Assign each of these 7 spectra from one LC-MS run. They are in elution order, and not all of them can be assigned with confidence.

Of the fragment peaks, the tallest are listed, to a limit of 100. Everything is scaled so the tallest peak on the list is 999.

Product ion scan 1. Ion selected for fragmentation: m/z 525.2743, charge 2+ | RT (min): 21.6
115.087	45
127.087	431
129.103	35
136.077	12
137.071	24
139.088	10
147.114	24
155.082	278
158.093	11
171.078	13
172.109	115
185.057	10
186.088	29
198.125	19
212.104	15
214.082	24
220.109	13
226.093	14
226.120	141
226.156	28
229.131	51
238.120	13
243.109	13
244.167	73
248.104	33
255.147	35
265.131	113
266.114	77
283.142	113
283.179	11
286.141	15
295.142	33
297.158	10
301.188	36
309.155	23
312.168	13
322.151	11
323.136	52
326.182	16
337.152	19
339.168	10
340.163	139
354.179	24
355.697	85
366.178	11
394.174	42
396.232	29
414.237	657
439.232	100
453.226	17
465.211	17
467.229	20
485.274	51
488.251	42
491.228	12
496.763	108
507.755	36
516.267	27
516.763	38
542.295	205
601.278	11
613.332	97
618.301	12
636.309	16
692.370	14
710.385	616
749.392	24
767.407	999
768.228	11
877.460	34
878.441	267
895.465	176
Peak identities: 147.114 (y1 +K) | 244.167 (y2 +P) | 301.188 (y3 +G) | 613.332 (y7) | 710.385 (y8 +P) | 355.697 (y8++) | 767.407 (y9 +G) | 895.465 (y10 +Q) | 496.763 (y11++ +P) | 155.082 (b2 +GP) | 283.142 (b3 +Q) | 340.163 (b4 +G) | 129.103 (y1-H2O) | 226.156 (y2-H2O) | 283.179 (y3-H2O) | 692.370 (y8-H2O) | 749.392 (y9-H2O) | 877.460 (y10-H2O) | 878.441 (y10-NH3) | 439.232 (y10-H2O++) | 488.251 (y11-NH3++) | 137.071 (b2-H2O) | 265.131 (b3-H2O) | 266.114 (b3-NH3) | 322.151 (b4-H2O) | 323.136 (b4-NH3) | 127.087 (a2) | 255.147 (a3) | 312.168 (a4) | 516.267 (p-H2O++) | 516.763 (p-NH3++) | 158.093 (internal QG-CO) | 186.088 (internal QG) | 198.125 (internal PQ-CO) | 226.120 (internal PQ) | 467.229 (internal PQGPS)
Peptide matches:
- GPQGPSGAPGPK, firm

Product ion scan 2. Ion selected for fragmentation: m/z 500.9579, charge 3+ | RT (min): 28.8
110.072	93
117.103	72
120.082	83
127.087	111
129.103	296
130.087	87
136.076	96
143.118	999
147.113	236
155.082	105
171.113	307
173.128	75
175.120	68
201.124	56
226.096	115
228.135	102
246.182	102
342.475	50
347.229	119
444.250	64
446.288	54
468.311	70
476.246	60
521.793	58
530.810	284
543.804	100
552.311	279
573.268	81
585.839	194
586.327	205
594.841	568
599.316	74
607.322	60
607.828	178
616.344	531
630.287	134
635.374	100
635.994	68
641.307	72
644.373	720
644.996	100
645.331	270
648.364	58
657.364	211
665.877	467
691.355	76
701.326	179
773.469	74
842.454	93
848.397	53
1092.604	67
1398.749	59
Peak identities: 147.113 (y1 +K) | 246.182 (y2 +V) | 347.229 (y3 +T) | 552.311 (y10++) | 616.344 (y11++ +Q) | 665.877 (y12++ +V) | 444.250 (y12+++) | 171.113 (b2 +GL) | 129.103 (y1-H2O) | 130.087 (y1-NH3) | 543.804 (y10-NH3++) | 607.828 (y11-NH3++) | 657.364 (y12-NH3++) | 143.118 (a2) | 173.128 (internal VT-CO) | 201.124 (internal VT) | 228.135 (internal VQ)
Peptide matches:
- GLVQSREGGK(+43.01)VTVK, fair

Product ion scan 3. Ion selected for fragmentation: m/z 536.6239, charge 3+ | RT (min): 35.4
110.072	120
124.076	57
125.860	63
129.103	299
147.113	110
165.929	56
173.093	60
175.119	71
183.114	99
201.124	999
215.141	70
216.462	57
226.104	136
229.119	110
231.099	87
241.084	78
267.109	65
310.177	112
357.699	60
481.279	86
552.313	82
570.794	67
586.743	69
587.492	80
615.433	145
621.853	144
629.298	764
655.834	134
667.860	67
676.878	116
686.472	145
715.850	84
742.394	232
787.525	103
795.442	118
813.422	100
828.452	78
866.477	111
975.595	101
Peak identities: 147.113 (y1 +K) | 310.177 (y2 +Y) | 481.279 (y3 +K(+43.01)) | 795.442 (y6 +SQV) | 866.477 (y7 +A) | 629.298 (b6) | 742.394 (b7 +I) | 813.422 (b8 +A) | 129.103 (y1-H2O)
Peptide matches:
- ARNATDIASQVK(+43.01)YK, tentative

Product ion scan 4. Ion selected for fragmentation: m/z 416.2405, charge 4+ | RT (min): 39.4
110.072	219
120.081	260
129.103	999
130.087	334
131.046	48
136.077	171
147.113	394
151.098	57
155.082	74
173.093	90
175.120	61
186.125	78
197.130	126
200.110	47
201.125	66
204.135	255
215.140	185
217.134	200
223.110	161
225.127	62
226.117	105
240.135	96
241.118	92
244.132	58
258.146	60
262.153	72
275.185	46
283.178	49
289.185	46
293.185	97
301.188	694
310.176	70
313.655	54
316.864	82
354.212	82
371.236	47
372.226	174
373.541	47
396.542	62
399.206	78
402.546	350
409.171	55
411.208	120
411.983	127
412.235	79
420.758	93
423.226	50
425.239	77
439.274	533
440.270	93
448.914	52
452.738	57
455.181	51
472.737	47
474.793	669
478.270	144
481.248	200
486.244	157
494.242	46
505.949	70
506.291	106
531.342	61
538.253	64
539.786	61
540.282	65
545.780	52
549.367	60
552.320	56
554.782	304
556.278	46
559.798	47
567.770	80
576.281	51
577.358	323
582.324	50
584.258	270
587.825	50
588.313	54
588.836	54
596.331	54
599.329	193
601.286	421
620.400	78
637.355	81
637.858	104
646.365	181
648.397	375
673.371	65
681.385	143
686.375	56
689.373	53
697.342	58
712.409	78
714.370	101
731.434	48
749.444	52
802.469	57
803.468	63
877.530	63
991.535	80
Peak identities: 147.113 (y1 +K) | 204.135 (y2 +G) | 301.188 (y3 +P) | 151.098 (y3++) | 372.226 (y4 +A) | 439.274 (y8++) | 293.185 (y8+++) | 474.793 (y9++ +A) | 316.864 (y9+++) | 646.365 (y12++ +S(+27.99)DI) | 258.146 (b2 +KE) | 601.286 (b5 +LS(+27.99)D) | 714.370 (b6 +I) | 539.786 (b9++ +AHR) | 596.331 (b10++ +I) | 681.385 (b12++ +VA) | 505.949 (b14+++ +PG) | 129.103 (y1-H2O) | 130.087 (y1-NH3) | 186.125 (y2-H2O) | 283.178 (y3-H2O) | 240.135 (b2-H2O) | 241.118 (b2-NH3) | 584.258 (b5-NH3) | 697.342 (b6-NH3) | 637.355 (b11-NH3++) | 686.375 (a6) | 411.983 (p-NH3++++) | 155.082 (internal PG) | 226.117 (internal APG) | 110.072 (H immonium) | 412.235 (p-NH3++++ isotope) | 637.858 (b11-NH3++ isotope)
Peptide matches:
- KELS(+27.99)DIAHRIVAPGK, good

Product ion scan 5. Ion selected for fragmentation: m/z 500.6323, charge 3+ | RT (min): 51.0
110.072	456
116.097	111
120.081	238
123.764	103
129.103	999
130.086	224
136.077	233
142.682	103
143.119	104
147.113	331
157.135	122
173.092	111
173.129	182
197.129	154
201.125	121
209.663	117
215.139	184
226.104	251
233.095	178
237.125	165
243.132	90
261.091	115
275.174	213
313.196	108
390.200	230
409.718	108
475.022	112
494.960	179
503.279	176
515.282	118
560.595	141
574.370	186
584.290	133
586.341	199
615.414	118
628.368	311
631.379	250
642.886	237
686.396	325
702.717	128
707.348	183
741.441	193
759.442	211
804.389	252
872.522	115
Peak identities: 147.113 (y1 +K) | 275.174 (y3 +GA) | 390.200 (y4 +N(+0.98)) | 503.279 (y5 +L) | 631.379 (y6 +K) | 759.442 (y7 +Q) | 872.522 (y8 +I) | 586.341 (y11++ +GEL) | 642.886 (y12++ +L) | 686.396 (y13++ +S) | 515.282 (b5) | 628.368 (b6 +L) | 129.103 (y1-H2O) | 130.086 (y1-NH3) | 201.125 (y2-NH3) | 494.960 (p-NH3+++)
Peptide matches:
- KSLGELIQKLN(+0.98)GAK, firm

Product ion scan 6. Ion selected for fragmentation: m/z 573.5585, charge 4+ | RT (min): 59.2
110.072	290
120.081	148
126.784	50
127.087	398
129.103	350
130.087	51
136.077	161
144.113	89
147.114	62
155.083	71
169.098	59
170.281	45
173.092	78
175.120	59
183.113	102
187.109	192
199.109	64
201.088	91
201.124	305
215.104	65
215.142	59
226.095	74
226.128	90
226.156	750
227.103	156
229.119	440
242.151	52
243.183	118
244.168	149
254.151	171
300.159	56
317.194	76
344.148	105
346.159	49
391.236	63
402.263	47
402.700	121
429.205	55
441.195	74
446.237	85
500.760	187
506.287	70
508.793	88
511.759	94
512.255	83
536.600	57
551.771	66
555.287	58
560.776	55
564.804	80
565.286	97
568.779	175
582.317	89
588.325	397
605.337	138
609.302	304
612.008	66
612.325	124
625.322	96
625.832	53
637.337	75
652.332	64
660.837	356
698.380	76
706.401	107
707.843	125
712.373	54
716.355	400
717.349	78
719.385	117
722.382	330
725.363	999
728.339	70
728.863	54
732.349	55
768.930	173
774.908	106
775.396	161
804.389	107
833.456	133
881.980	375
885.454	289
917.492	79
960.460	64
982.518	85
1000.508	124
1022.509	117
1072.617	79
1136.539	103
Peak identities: 147.114 (y1 +K) | 244.168 (y2 +P) | 391.236 (y3 +F) | 402.263 (y7++) | 1072.617 (y10 +GPD) | 605.337 (y11++ +H) | 768.930 (y14++ +VDI) | 833.456 (y15++ +E) | 881.980 (y16++ +P) | 588.325 (y16+++) | 917.492 (y17++ +A) | 612.008 (y17+++) | 229.119 (b2 +LD) | 625.322 (b6) | 129.103 (y1-H2O) | 130.087 (y1-NH3) | 226.156 (y2-H2O) | 201.124 (a2) | 300.159 (internal VEA) | 344.148 (internal DVE) | 110.072 (H immonium) | 120.081 (F immonium)
Peptide matches:
- LDVEAPEVDIHGPDGKVKFPK as its M+1 isotope, firm

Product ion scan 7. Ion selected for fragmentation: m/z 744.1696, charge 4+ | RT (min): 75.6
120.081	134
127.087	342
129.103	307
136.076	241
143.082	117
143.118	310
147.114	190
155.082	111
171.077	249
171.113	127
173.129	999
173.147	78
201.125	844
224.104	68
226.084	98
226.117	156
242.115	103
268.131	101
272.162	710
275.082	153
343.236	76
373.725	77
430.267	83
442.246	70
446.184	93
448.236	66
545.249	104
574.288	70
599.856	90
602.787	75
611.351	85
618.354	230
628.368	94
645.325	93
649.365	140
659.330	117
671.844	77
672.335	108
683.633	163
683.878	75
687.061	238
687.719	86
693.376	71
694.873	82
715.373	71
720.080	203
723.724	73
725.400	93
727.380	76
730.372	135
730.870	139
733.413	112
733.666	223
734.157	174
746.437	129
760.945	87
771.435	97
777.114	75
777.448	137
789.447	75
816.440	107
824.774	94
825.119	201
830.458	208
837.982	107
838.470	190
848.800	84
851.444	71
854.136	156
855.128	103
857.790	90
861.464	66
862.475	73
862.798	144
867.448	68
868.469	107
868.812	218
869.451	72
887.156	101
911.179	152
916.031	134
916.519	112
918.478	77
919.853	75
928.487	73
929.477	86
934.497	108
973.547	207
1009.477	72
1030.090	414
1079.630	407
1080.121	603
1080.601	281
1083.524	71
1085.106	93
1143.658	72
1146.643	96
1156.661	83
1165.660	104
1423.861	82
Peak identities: 147.114 (y1 +K) | 448.236 (y4 +TAE) | 618.354 (y6 +GL) | 746.437 (y7 +K) | 373.725 (y7++) | 430.267 (y8++ +I) | 599.856 (y11++ +PLE) | 628.368 (y12++ +G) | 760.945 (y15++ +PPA) | 789.447 (y16++ +G) | 837.982 (y17++ +P) | 916.031 (y18++ +R) | 973.547 (y19++ +D) | 649.365 (y19+++) | 1030.090 (y20++ +L) | 687.061 (y20+++) | 1079.630 (y21++ +V) | 720.080 (y21+++) | 777.114 (y22+++ +K(+43.01)) | 830.458 (y23+++ +C(+57.02)) | 868.469 (y24+++ +N) | 201.125 (b2 +SL) | 272.162 (b3 +A) | 727.380 (b13++) | 129.103 (y1-H2O) | 1156.661 (y22-NH3++) | 851.444 (b16-NH3++) | 928.487 (b18-NH3++) | 173.129 (a2) | 127.087 (internal PG-CO) | 143.118 (internal AV-CO) | 155.082 (internal PG) | 171.113 (internal AV) | 275.082 (internal NC(+57.02)) | 446.184 (internal NC(+57.02)K(+43.01)) | 545.249 (internal VNC(+57.02)K(+43.01)) | 777.448 (y22+++ isotope)
Peptide matches:
- SLAVNC(+57.02)K(+43.01)VLDRPGPPAGPLEIKGLTAEK, good

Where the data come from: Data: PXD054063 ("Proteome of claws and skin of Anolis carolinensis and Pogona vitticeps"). Species listed for the study: Anolis carolinensis and Pogona vitticeps. The sample: material: back skin. The digest was prepared with trypsin. Fragment spectra were generated by HCD and measured on Orbitrap Exploris 480.